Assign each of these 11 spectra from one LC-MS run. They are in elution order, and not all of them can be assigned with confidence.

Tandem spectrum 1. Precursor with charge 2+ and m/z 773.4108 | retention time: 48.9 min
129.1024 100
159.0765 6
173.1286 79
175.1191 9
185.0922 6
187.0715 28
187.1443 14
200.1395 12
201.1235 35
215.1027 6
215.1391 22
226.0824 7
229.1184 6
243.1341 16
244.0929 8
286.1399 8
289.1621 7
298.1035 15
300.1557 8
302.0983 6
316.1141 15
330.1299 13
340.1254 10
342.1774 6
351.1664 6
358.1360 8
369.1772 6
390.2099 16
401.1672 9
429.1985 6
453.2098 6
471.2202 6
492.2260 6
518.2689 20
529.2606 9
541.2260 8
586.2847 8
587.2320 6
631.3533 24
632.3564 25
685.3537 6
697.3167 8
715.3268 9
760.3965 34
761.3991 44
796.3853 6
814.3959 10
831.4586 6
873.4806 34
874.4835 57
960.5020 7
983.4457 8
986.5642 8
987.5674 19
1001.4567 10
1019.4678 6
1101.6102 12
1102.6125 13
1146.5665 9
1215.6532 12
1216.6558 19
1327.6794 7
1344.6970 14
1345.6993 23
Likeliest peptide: TVENNLLELQTNR selected as M+2 (confidence 0.65) or TVENN[Deamidated]LLELQTNR selected as M+1 (confidence 0.25) or TVEN[Deamidated]NLLELQTNR selected as M+1 (confidence 0.10)
Peak labels (best match):
129.1024 100 n/a
159.0765 6 n/a
173.1286 79 a2
175.1191 9 y1
185.0922 6 n/a
187.0715 28 n/a
187.1443 14 n/a
200.1395 12 n/a
201.1235 35 b2
215.1027 6 n/a
215.1391 22 n/a
226.0824 7 n/a
229.1184 6 n/a
243.1341 16 n/a
244.0929 8 n/a
286.1399 8 n/a
289.1621 7 y2
298.1035 15 n/a
300.1557 8 n/a
302.0983 6 n/a
316.1141 15 n/a
330.1299 13 n/a
340.1254 10 int ENN-18
342.1774 6 int NNL
351.1664 6 n/a
358.1360 8 int ENN
369.1772 6 n/a
390.2099 16 y3
401.1672 9 n/a
429.1985 6 n/a
453.2098 6 n/a
471.2202 6 int ENNL
492.2260 6 n/a
518.2689 20 y4
529.2606 9 n/a
541.2260 8 b5-17
586.2847 8 n/a
587.2320 6 n/a
631.3533 24 y5
632.3564 25 y5 isotope
685.3537 6 n/a
697.3167 8 n/a
715.3268 9 n/a
760.3965 34 y6
761.3991 44 y6 isotope
796.3853 6 n/a
814.3959 10 n/a
831.4586 6 n/a
873.4806 34 y7
874.4835 57 y7 isotope
960.5020 7 n/a
983.4457 8 n/a
986.5642 8 y8
987.5674 19 y8 isotope
1001.4567 10 n/a
1019.4678 6 n/a
1101.6102 12 n/a
1102.6125 13 n/a
1146.5665 9 n/a
1215.6532 12 n/a
1216.6558 19 n/a
1327.6794 7 n/a
1344.6970 14 n/a
1345.6993 23 n/a

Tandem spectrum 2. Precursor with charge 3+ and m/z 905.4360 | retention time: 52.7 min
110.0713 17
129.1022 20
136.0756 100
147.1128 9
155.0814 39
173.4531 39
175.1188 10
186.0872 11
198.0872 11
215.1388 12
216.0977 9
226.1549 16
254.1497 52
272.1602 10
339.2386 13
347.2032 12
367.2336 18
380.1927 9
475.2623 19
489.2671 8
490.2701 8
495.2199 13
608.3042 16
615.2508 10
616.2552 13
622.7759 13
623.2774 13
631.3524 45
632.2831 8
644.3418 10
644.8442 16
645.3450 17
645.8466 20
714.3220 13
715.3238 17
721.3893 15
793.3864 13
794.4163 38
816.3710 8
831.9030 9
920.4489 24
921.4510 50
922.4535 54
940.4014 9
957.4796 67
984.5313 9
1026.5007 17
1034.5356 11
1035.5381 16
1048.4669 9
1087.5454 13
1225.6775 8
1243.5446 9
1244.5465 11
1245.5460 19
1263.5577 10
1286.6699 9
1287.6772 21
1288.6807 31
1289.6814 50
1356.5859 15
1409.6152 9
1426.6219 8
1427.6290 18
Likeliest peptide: IEHDLIGDKEISDEC[Carbamidomethyl]YYGVQTAR selected as M+3 (confidence 0.90)
Peak labels:
110.0713 17 H immonium
129.1022 20 n/a
136.0756 100 Y immonium
147.1128 9 n/a
155.0814 39 n/a
173.4531 39 n/a
175.1188 10 y1
186.0872 11 n/a
198.0872 11 n/a
215.1388 12 a2
216.0977 9 n/a
226.1549 16 n/a
254.1497 52 n/a
272.1602 10 n/a
339.2386 13 n/a
347.2032 12 y3
367.2336 18 n/a
380.1927 9 b3
475.2623 19 y4
489.2671 8 n/a
490.2701 8 n/a
495.2199 13 b4
608.3042 16 b5
615.2508 10 n/a
616.2552 13 n/a
622.7759 13 n/a
623.2774 13 n/a
631.3524 45 y6
632.2831 8 n/a
644.3418 10 n/a
644.8442 16 n/a
645.3450 17 n/a
645.8466 20 n/a
714.3220 13 n/a
715.3238 17 n/a
721.3893 15 b6
793.3864 13 n/a
794.4163 38 y7
816.3710 8 n/a
831.9030 9 n/a
920.4489 24 n/a
921.4510 50 n/a
922.4535 54 n/a
940.4014 9 n/a
957.4796 67 y8
984.5313 9 n/a
1026.5007 17 n/a
1034.5356 11 n/a
1035.5381 16 n/a
1048.4669 9 n/a
1087.5454 13 n/a
1225.6775 8 n/a
1243.5446 9 n/a
1244.5465 11 n/a
1245.5460 19 n/a
1263.5577 10 n/a
1286.6699 9 n/a
1287.6772 21 n/a
1288.6807 31 n/a
1289.6814 50 n/a
1356.5859 15 n/a
1409.6152 9 n/a
1426.6219 8 n/a
1427.6290 18 n/a

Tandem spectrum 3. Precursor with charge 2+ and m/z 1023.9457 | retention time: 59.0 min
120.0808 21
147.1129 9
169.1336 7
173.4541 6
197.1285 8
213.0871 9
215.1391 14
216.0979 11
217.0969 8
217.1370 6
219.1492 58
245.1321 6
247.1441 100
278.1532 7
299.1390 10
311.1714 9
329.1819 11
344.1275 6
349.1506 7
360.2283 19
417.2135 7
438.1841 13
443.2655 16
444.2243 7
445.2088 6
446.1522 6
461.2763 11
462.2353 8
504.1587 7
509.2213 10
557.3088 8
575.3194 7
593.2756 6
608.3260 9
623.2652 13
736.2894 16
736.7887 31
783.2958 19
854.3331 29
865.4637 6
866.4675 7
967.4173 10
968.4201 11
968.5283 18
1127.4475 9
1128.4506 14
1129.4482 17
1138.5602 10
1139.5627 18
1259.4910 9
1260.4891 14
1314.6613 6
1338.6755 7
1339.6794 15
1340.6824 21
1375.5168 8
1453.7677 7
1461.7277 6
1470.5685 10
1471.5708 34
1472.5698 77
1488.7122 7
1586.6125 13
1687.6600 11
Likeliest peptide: FVITNPDMC[Carbamidomethyl]IAC[Carbamidomethyl]NAC[Carbamidomethyl]MK selected as M+2 (confidence 0.99)
Peak labels:
120.0808 21 F immonium
147.1129 9 y1
169.1336 7 n/a
173.4541 6 n/a
197.1285 8 n/a
213.0871 9 n/a
215.1391 14 n/a
216.0979 11 n/a
217.0969 8 n/a
217.1370 6 n/a
219.1492 58 a2
245.1321 6 n/a
247.1441 100 b2
278.1532 7 y2
299.1390 10 n/a
311.1714 9 int ITN-18
329.1819 11 int ITN
344.1275 6 int PDM
349.1506 7 n/a
360.2283 19 b3
417.2135 7 n/a
438.1841 13 y3
443.2655 16 b4-18
444.2243 7 n/a
445.2088 6 n/a
446.1522 6 n/a
461.2763 11 b4
462.2353 8 n/a
504.1587 7 int PDMC[Carbamidomethyl]
509.2213 10 y4
557.3088 8 b5-18
575.3194 7 b5
593.2756 6 n/a
608.3260 9 n/a
623.2652 13 y5
736.2894 16 n/a
736.7887 31 n/a
783.2958 19 y6
854.3331 29 y7
865.4637 6 n/a
866.4675 7 n/a
967.4173 10 y8
968.4201 11 y8 isotope
968.5283 18 n/a
1127.4475 9 y9
1128.4506 14 y9 isotope
1129.4482 17 y9 2nd isotope
1138.5602 10 n/a
1139.5627 18 n/a
1259.4910 9 n/a
1260.4891 14 n/a
1314.6613 6 n/a
1338.6755 7 n/a
1339.6794 15 n/a
1340.6824 21 n/a
1375.5168 8 n/a
1453.7677 7 n/a
1461.7277 6 n/a
1470.5685 10 y12
1471.5708 34 y12 isotope
1472.5698 77 y12 2nd isotope
1488.7122 7 n/a
1586.6125 13 n/a
1687.6600 11 n/a

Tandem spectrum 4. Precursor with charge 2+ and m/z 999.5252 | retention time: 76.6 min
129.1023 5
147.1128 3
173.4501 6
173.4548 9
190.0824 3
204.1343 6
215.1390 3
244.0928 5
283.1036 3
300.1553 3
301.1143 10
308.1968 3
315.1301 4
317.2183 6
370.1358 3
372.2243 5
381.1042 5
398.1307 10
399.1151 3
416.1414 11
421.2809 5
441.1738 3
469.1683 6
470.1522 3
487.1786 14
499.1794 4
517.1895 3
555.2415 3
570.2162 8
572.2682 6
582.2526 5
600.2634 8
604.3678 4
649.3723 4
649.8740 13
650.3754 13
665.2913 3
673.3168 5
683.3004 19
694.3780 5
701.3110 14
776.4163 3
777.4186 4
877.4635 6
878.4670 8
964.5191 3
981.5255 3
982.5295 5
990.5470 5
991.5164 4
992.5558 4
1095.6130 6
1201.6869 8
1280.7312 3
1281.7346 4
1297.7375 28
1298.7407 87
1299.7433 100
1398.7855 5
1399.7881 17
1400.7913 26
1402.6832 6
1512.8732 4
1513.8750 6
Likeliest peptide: N[Deamidated]GQDALTPPIITGDSSILGK (confidence 0.95)
Peak labels:
129.1023 5 y1-18
147.1128 3 y1
173.4501 6 n/a
173.4548 9 n/a
190.0824 3 n/a
204.1343 6 y2
215.1390 3 n/a
244.0928 5 n/a
283.1036 3 b3-18
300.1553 3 int DAL
301.1143 10 b3
308.1968 3 int PPI
315.1301 4 int QDA
317.2183 6 y3
370.1358 3 n/a
372.2243 5 n/a
381.1042 5 n/a
398.1307 10 b4-18
399.1151 3 b4-17
416.1414 11 b4
421.2809 5 int PPII
441.1738 3 n/a
469.1683 6 b5-18
470.1522 3 b5-17
487.1786 14 b5
499.1794 4 n/a
517.1895 3 n/a
555.2415 3 n/a
570.2162 8 n/a
572.2682 6 a6
582.2526 5 b6-18
600.2634 8 b6
604.3678 4 y6
649.3723 4 y13^2+
649.8740 13 n/a
650.3754 13 n/a
665.2913 3 n/a
673.3168 5 a7
683.3004 19 b7-18
694.3780 5 n/a
701.3110 14 b7
776.4163 3 y8
777.4186 4 n/a
877.4635 6 y9
878.4670 8 n/a
964.5191 3 n/a
981.5255 3 n/a
982.5295 5 n/a
990.5470 5 y10
991.5164 4 n/a
992.5558 4 n/a
1095.6130 6 n/a
1201.6869 8 n/a
1280.7312 3 n/a
1281.7346 4 n/a
1297.7375 28 y13
1298.7407 87 n/a
1299.7433 100 n/a
1398.7855 5 y14
1399.7881 17 n/a
1400.7913 26 n/a
1402.6832 6 n/a
1512.8732 4 n/a
1513.8750 6 n/a

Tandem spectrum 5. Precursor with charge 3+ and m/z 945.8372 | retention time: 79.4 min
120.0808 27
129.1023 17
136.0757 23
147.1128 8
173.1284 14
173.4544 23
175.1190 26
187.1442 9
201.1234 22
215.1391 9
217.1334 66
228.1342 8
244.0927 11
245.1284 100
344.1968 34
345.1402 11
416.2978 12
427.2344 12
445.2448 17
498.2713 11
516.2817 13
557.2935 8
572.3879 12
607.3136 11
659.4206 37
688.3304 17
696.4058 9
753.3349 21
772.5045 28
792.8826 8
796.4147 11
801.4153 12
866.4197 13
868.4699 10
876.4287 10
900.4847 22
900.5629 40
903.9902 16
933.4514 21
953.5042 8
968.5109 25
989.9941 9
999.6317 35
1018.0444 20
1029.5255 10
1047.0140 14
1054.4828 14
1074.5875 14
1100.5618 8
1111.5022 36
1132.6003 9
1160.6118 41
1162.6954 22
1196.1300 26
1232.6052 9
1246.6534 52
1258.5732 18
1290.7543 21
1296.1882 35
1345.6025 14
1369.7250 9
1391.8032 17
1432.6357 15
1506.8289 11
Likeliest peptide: PFVTAGDLVEATQDTGAYVQISGVLKR (confidence 0.99)
Peak labels:
120.0808 27 F immonium
129.1023 17 n/a
136.0757 23 Y immonium
147.1128 8 n/a
173.1284 14 int VT-28
173.4544 23 n/a
175.1190 26 y1
187.1442 9 n/a
201.1234 22 int VT
215.1391 9 n/a
217.1334 66 a2
228.1342 8 int VQ
244.0927 11 int QD
245.1284 100 b2
344.1968 34 b3
345.1402 11 int TQD
416.2978 12 y3
427.2344 12 b4-18
445.2448 17 b4
498.2713 11 b5-18
516.2817 13 b5
557.2935 8 n/a
572.3879 12 y5
607.3136 11 n/a
659.4206 37 y6
688.3304 17 b7
696.4058 9 y13^2+
753.3349 21 n/a
772.5045 28 y7
792.8826 8 n/a
796.4147 11 n/a
801.4153 12 b8
866.4197 13 n/a
868.4699 10 y16^2+
876.4287 10 n/a
900.4847 22 b9
900.5629 40 y8
903.9902 16 y17^2+
933.4514 21 n/a
953.5042 8 n/a
968.5109 25 y18^2+
989.9941 9 n/a
999.6317 35 y9
1018.0444 20 y19^2+
1029.5255 10 b10
1047.0140 14 n/a
1054.4828 14 n/a
1074.5875 14 y20^2+
1100.5618 8 b11
1111.5022 36 n/a
1132.6003 9 n/a
1160.6118 41 y22^2+
1162.6954 22 y10
1196.1300 26 y23^2+
1232.6052 9 n/a
1246.6534 52 y24^2+
1258.5732 18 n/a
1290.7543 21 y12
1296.1882 35 y25^2+
1345.6025 14 n/a
1369.7250 9 y26^2+
1391.8032 17 y13
1432.6357 15 n/a
1506.8289 11 y14

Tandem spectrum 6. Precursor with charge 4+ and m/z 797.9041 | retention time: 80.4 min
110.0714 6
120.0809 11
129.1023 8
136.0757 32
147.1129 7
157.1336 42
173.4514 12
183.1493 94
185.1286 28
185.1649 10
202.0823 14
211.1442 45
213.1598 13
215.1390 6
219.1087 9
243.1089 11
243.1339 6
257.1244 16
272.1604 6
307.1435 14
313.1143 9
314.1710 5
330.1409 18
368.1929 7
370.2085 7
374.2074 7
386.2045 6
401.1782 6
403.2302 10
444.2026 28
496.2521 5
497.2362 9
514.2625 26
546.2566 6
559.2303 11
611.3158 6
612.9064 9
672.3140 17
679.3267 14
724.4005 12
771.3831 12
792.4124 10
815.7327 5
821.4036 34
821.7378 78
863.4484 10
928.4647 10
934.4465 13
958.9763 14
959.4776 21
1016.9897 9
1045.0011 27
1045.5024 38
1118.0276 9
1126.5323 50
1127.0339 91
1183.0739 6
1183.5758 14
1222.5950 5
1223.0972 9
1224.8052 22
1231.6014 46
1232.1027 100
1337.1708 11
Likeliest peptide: ALSNQPIPIYGDGQNIRDWLYVLDHC[Carbamidomethyl]K selected as M+3 (confidence 0.99)
Peak labels:
110.0714 6 H immonium
120.0809 11 n/a
129.1023 8 y1-18
136.0757 32 Y immonium
147.1129 7 y1
157.1336 42 a2
173.4514 12 n/a
183.1493 94 n/a
185.1286 28 b2
185.1649 10 n/a
202.0823 14 n/a
211.1442 45 n/a
213.1598 13 n/a
215.1390 6 n/a
219.1087 9 n/a
243.1089 11 n/a
243.1339 6 n/a
257.1244 16 n/a
272.1604 6 b3
307.1435 14 y2
313.1143 9 n/a
314.1710 5 n/a
330.1409 18 int SNQ
368.1929 7 b4-18
370.2085 7 n/a
374.2074 7 int PIY
386.2045 6 b4
401.1782 6 n/a
403.2302 10 n/a
444.2026 28 y3
496.2521 5 b5-18
497.2362 9 b5-17
514.2625 26 b5
546.2566 6 int PIYGD
559.2303 11 y4
611.3158 6 b6
612.9064 9 n/a
672.3140 17 y5
679.3267 14 n/a
724.4005 12 b7
771.3831 12 y6
792.4124 10 n/a
815.7327 5 n/a
821.4036 34 y20^3+
821.7378 78 y20^3+ isotope
863.4484 10 n/a
928.4647 10 n/a
934.4465 13 y7
958.9763 14 y15^2+
959.4776 21 y15^2+ isotope
1016.9897 9 n/a
1045.0011 27 y17^2+
1045.5024 38 y17^2+ isotope
1118.0276 9 y18-17^2+
1126.5323 50 y18^2+
1127.0339 91 y18^2+ isotope
1183.0739 6 y19^2+
1183.5758 14 y19^2+ isotope
1222.5950 5 y20-18^2+
1223.0972 9 y20-17^2+
1224.8052 22 n/a
1231.6014 46 y20^2+
1232.1027 100 y20^2+ isotope
1337.1708 11 n/a

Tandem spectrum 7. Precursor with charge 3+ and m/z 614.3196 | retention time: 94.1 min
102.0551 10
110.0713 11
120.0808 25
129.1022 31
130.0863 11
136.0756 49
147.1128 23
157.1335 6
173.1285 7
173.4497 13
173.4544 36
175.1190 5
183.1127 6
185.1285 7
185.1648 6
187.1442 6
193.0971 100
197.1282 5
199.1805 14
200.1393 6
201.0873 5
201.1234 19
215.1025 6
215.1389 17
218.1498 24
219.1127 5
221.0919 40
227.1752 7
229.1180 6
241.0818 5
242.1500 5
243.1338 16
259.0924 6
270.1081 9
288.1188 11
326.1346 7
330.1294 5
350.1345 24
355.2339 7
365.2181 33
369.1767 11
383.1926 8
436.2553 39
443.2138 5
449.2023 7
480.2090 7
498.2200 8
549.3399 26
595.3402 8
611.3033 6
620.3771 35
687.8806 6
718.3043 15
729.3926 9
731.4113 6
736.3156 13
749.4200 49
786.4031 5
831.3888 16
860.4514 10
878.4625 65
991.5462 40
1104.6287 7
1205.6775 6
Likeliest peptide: GYEVDATILEEALAFAK selected as M+1 (confidence 0.99)
Peak labels:
102.0551 10 E immonium
110.0713 11 n/a
120.0808 25 F immonium
129.1022 31 y1-18
130.0863 11 y1-17
136.0756 49 Y immonium
147.1128 23 y1
157.1335 6 int AL-28
173.1285 7 n/a
173.4497 13 n/a
173.4544 36 n/a
175.1190 5 n/a
183.1127 6 y3^2+
185.1285 7 int AL
185.1648 6 n/a
187.1442 6 int TI-28
193.0971 100 a2
197.1282 5 int TI-18
199.1805 14 int IL-28
200.1393 6 y2-18
201.0873 5 int EA
201.1234 19 y2-17
215.1025 6 int VD
215.1389 17 int TI
218.1498 24 y2
219.1127 5 int AF
221.0919 40 b2
227.1752 7 int IL
229.1180 6 int EV
241.0818 5 int EE-18
242.1500 5 n/a
243.1338 16 int LE
259.0924 6 int EE
270.1081 9 int DAT-18
288.1188 11 int DAT
326.1346 7 n/a
330.1294 5 int EEA
350.1345 24 b3
355.2339 7 n/a
365.2181 33 y3
369.1767 11 n/a
383.1926 8 n/a
436.2553 39 y4
443.2138 5 int LEEA
449.2023 7 b4
480.2090 7 n/a
498.2200 8 n/a
549.3399 26 y5
595.3402 8 n/a
611.3033 6 n/a
620.3771 35 y6
687.8806 6 n/a
718.3043 15 b7-18
729.3926 9 n/a
731.4113 6 y7-18
736.3156 13 b7
749.4200 49 y7
786.4031 5 n/a
831.3888 16 b8-18
860.4514 10 y8-18
878.4625 65 y8
991.5462 40 y9
1104.6287 7 y10
1205.6775 6 y11

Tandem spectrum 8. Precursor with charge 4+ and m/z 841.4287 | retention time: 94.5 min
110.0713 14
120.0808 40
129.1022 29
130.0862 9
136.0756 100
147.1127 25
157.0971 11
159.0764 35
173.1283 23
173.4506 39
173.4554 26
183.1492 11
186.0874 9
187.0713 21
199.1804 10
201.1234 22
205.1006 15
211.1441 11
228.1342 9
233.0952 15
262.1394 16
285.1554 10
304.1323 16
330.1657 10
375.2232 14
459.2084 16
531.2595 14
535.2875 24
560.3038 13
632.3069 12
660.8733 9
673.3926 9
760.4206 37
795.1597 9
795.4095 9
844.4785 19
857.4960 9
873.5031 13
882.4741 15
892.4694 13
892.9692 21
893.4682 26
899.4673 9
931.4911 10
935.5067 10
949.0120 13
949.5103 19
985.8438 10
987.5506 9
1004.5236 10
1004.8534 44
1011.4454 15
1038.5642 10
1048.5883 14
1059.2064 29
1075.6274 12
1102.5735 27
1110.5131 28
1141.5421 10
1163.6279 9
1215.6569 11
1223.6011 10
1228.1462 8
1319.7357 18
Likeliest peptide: DAYGYTVHEVESLIAENKFNHVLENLIDK selected as M+2 (confidence 0.85)
Peak labels:
110.0713 14 H immonium
120.0808 40 F immonium
129.1022 29 y1-18
130.0862 9 y1-17
136.0756 100 Y immonium
147.1127 25 y1
157.0971 11 n/a
159.0764 35 a2
173.1283 23 n/a
173.4506 39 n/a
173.4554 26 n/a
183.1492 11 n/a
186.0874 9 n/a
187.0713 21 b2
199.1804 10 n/a
201.1234 22 n/a
205.1006 15 n/a
211.1441 11 n/a
228.1342 9 n/a
233.0952 15 n/a
262.1394 16 y2
285.1554 10 n/a
304.1323 16 n/a
330.1657 10 int ESL
375.2232 14 y3
459.2084 16 n/a
531.2595 14 n/a
535.2875 24 n/a
560.3038 13 n/a
632.3069 12 n/a
660.8733 9 n/a
673.3926 9 n/a
760.4206 37 n/a
795.1597 9 n/a
795.4095 9 n/a
844.4785 19 y7
857.4960 9 n/a
873.5031 13 n/a
882.4741 15 n/a
892.4694 13 y15^2+
892.9692 21 y15^2+ isotope
893.4682 26 y15^2+ 2nd isotope
899.4673 9 n/a
931.4911 10 n/a
935.5067 10 n/a
949.0120 13 y16^2+
949.5103 19 y16^2+ isotope
985.8438 10 n/a
987.5506 9 n/a
1004.5236 10 y26^3+
1004.8534 44 y26^3+ isotope
1011.4454 15 n/a
1038.5642 10 n/a
1048.5883 14 n/a
1059.2064 29 n/a
1075.6274 12 n/a
1102.5735 27 n/a
1110.5131 28 n/a
1141.5421 10 n/a
1163.6279 9 n/a
1215.6569 11 n/a
1223.6011 10 n/a
1228.1462 8 n/a
1319.7357 18 n/a

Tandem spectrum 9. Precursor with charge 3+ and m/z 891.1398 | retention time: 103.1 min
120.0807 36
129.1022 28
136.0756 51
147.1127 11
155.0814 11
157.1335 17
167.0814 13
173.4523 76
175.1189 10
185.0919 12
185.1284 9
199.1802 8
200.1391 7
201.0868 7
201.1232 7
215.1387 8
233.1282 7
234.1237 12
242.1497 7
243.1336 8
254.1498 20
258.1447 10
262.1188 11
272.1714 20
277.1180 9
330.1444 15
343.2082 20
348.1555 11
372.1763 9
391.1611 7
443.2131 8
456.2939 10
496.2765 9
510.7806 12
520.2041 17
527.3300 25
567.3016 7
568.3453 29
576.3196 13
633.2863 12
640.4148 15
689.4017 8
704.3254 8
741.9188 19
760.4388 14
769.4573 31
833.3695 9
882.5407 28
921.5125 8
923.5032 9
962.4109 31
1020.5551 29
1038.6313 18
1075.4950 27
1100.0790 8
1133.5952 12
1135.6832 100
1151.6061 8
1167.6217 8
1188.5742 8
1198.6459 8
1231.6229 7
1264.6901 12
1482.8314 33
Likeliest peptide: NFEEIAEEILPSYPGVIELAIAPR selected as M+1 (confidence 0.99)
Peak labels:
120.0807 36 F immonium
129.1022 28 n/a
136.0756 51 Y immonium
147.1127 11 n/a
155.0814 11 int PG
157.1335 17 int IA-28
167.0814 13 int PS-18
173.4523 76 n/a
175.1189 10 y1
185.0919 12 int PS
185.1284 9 int IA
199.1802 8 n/a
200.1391 7 n/a
201.0868 7 int AE
201.1232 7 n/a
215.1387 8 int EI-28
233.1282 7 n/a
234.1237 12 a2
242.1497 7 n/a
243.1336 8 int EI
254.1498 20 int PGV
258.1447 10 n/a
262.1188 11 b2
272.1714 20 y2
277.1180 9 int FE
330.1444 15 int PSY-18
343.2082 20 y3
348.1555 11 int PSY
372.1763 9 int EEI
391.1611 7 b3
443.2131 8 int EEIA
456.2939 10 y4
496.2765 9 int PGVIE
510.7806 12 n/a
520.2041 17 b4
527.3300 25 y5
567.3016 7 n/a
568.3453 29 y11^2+
576.3196 13 n/a
633.2863 12 b5
640.4148 15 y6
689.4017 8 n/a
704.3254 8 b6
741.9188 19 y14^2+
760.4388 14 n/a
769.4573 31 y7
833.3695 9 b7
882.5407 28 y8
921.5125 8 n/a
923.5032 9 n/a
962.4109 31 b8
1020.5551 29 n/a
1038.6313 18 y10
1075.4950 27 b9
1100.0790 8 n/a
1133.5952 12 n/a
1135.6832 100 y11
1151.6061 8 n/a
1167.6217 8 n/a
1188.5742 8 b10
1198.6459 8 n/a
1231.6229 7 n/a
1264.6901 12 n/a
1482.8314 33 y14

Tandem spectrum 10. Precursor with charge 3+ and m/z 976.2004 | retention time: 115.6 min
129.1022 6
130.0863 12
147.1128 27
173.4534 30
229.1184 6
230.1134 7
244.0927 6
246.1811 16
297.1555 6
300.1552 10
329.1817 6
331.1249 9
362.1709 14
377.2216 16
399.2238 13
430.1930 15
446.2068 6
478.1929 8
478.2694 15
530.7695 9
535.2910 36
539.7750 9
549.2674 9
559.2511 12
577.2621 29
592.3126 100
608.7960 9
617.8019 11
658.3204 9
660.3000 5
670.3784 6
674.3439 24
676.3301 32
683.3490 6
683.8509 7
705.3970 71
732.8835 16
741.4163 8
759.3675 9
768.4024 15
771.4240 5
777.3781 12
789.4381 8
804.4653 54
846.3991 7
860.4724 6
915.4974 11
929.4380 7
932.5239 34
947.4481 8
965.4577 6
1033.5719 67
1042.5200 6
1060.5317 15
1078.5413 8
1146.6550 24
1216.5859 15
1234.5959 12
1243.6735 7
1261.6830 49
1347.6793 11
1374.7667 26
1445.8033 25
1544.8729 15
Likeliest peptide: VSQDFVTSTLSSIVALDLTQVIGGTM[Oxidation]VK selected as M+1 (confidence 0.85)
Peak labels:
129.1022 6 y1-18
130.0863 12 y1-17
147.1128 27 y1
173.4534 30 n/a
229.1184 6 n/a
230.1134 7 n/a
244.0927 6 n/a
246.1811 16 y2
297.1555 6 b3-18
300.1552 10 int ALD
329.1817 6 int TQV
331.1249 9 int SQD
362.1709 14 int DFV
377.2216 16 n/a
399.2238 13 int VALD
430.1930 15 b4
446.2068 6 n/a
478.1929 8 int SQDF
478.2694 15 n/a
530.7695 9 n/a
535.2910 36 n/a
539.7750 9 n/a
549.2674 9 a5
559.2511 12 b5-18
577.2621 29 b5
592.3126 100 n/a
608.7960 9 n/a
617.8019 11 n/a
658.3204 9 b6-18
660.3000 5 n/a
670.3784 6 n/a
674.3439 24 n/a
676.3301 32 b6
683.3490 6 n/a
683.8509 7 n/a
705.3970 71 n/a
732.8835 16 n/a
741.4163 8 n/a
759.3675 9 b7-18
768.4024 15 n/a
771.4240 5 n/a
777.3781 12 b7
789.4381 8 n/a
804.4653 54 n/a
846.3991 7 b8-18
860.4724 6 n/a
915.4974 11 y18-18^2+
929.4380 7 n/a
932.5239 34 n/a
947.4481 8 b9-18
965.4577 6 b9
1033.5719 67 n/a
1042.5200 6 n/a
1060.5317 15 b10-18
1078.5413 8 b10
1146.6550 24 n/a
1216.5859 15 n/a
1234.5959 12 b12-18
1243.6735 7 n/a
1261.6830 49 n/a
1347.6793 11 b13-18
1374.7667 26 n/a
1445.8033 25 n/a
1544.8729 15 n/a

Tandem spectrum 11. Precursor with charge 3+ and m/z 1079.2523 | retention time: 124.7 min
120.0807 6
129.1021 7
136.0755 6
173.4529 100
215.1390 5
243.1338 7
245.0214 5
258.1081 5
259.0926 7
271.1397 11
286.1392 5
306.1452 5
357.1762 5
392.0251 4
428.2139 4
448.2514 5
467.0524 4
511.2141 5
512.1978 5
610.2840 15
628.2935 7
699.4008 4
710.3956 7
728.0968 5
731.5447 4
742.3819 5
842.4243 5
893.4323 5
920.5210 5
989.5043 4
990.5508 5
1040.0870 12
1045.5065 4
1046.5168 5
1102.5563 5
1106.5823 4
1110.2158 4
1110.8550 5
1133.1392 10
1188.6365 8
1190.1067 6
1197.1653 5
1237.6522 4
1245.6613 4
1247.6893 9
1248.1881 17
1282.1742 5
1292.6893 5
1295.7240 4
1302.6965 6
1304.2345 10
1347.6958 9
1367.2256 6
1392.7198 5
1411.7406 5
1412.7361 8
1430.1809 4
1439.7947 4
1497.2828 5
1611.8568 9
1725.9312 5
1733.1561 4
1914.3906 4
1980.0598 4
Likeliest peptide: EEVGNVITQSVVALAITVEMTQVLAHDLVR selected as M+1 (confidence 0.90)
Peak labels:
120.0807 6 n/a
129.1021 7 n/a
136.0755 6 n/a
173.4529 100 n/a
215.1390 5 n/a
243.1338 7 n/a
245.0214 5 n/a
258.1081 5 n/a
259.0926 7 b2
271.1397 11 int VGN
286.1392 5 int EVG
306.1452 5 n/a
357.1762 5 n/a
392.0251 4 n/a
428.2139 4 n/a
448.2514 5 n/a
467.0524 4 n/a
511.2141 5 b5-18
512.1978 5 b5-17
610.2840 15 b6-18
628.2935 7 b6
699.4008 4 n/a
710.3956 7 y6
728.0968 5 n/a
731.5447 4 n/a
742.3819 5 n/a
842.4243 5 b8
893.4323 5 n/a
920.5210 5 n/a
989.5043 4 n/a
990.5508 5 y18^2+
1040.0870 12 y19^2+
1045.5065 4 n/a
1046.5168 5 n/a
1102.5563 5 n/a
1106.5823 4 n/a
1110.2158 4 n/a
1110.8550 5 n/a
1133.1392 10 y21^2+
1188.6365 8 n/a
1190.1067 6 n/a
1197.1653 5 y22^2+
1237.6522 4 b12-18
1245.6613 4 n/a
1247.6893 9 y23^2+
1248.1881 17 y23^2+ isotope
1282.1742 5 n/a
1292.6893 5 n/a
1295.7240 4 y24-17^2+
1302.6965 6 n/a
1304.2345 10 y24^2+
1347.6958 9 n/a
1367.2256 6 b26^2+
1392.7198 5 n/a
1411.7406 5 y12
1412.7361 8 y12 isotope
1430.1809 4 n/a
1439.7947 4 n/a
1497.2828 5 n/a
1611.8568 9 y14
1725.9312 5 n/a
1733.1561 4 n/a
1914.3906 4 n/a
1980.0598 4 n/a

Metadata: Organisms in this study: Sulfurospirillum multivorans and Sulfurospirillum cavolei NBRC 109482. Proteomics of Sulfurospirillum multivorans and Sulfurospirillum cavolei to study fermentative hydrogen production. Cells were grown on pyruvate alone (fermentation) or pyruvate with fumarate as electron acceptor (respiration), and their proteomes were compared to identify the hydrogenase and enzymes involved in fermentation. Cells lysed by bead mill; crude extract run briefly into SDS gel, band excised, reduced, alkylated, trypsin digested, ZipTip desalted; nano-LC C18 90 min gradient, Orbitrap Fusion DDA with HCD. The enzyme used for digestion was trypsin. MS2 spectra: HCD, acquired on Orbitrap Fusion.